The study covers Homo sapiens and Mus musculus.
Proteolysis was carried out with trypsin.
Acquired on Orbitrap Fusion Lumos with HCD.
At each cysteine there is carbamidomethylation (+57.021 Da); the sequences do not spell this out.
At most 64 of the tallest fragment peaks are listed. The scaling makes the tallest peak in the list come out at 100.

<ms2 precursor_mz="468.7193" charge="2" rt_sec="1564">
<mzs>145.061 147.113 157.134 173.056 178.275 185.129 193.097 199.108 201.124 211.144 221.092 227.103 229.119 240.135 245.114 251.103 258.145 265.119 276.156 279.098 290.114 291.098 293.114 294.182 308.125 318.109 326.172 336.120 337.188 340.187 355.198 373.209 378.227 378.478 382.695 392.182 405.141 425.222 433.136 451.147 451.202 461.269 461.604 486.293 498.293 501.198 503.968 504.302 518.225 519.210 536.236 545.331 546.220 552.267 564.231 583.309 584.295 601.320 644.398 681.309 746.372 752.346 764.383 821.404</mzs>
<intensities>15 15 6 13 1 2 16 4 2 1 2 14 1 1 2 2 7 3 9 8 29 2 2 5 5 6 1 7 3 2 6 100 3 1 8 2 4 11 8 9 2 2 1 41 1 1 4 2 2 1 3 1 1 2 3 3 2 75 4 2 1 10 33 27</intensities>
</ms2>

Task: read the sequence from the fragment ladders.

The precursor, m/z 468.7193 with charge state 2+, has neutral mass 935.424 Da.

y ladder from the C-terminus, baseline water + proton = 19.018:
y1 147.113: +128.095 = K
y2 276.156: +129.043 = E
y3 373.209: +97.053 = P
y4 486.293: +113.084 = L/I
y5 601.320: +115.027 = D
y6 764.383: +163.063 = Y
y7 821.404: +57.021 = G
The gap from the last y ion to the whole peptide (MH+) is 115.03, which corresponds to maybe D

Here is the b series, read from the N-terminus and starting from a proton (1.007):
b2 173.056: +172.049 = a gap, perhaps D + G
b3 336.120: +163.064 = Y
b4 451.147: +115.027 = D
b5 564.231: +113.084 = L/I
Step from the final b ion to the whole peptide (MH+ - H2O): 354.19 = a gap, left open

Result: <115.03>GYDLPEK, incomplete where a mass is shown. Mass does not tell L from I, so L stands for either.

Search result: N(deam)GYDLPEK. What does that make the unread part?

115.03 Da is N(deam), whose residues add up to 115.027.
Calculated mass 935.424 Da; observed 935.424 Da.

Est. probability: 0.99
Explained peaks:
a2: 145.061
y1: 147.113
b2: 173.056
int(GY-CO): 193.097
int(PE-CO): 199.108
int(DL-CO): 201.124
int(LP): 211.144
int(GY): 221.092
int(PE): 227.103
int(DL): 229.119
int(YD-CO): 251.103
y2-H2O: 258.145
y2: 276.156
int(YD): 279.098
a3: 308.125
b3-H2O: 318.109
int(DLP): 326.172
b3: 336.120
int(LPE): 340.187
y3-H2O: 355.198
y3: 373.209
y6^2+: 382.695
int(YDL): 392.182
b4-H2O: 433.136
b4: 451.147
y4: 486.293
a5: 536.236
b5-H2O: 546.220
b5: 564.231
y5-H2O: 583.309
y5-NH3: 584.295
y5: 601.320
y6-H2O: 746.372
y6: 764.383
y7: 821.404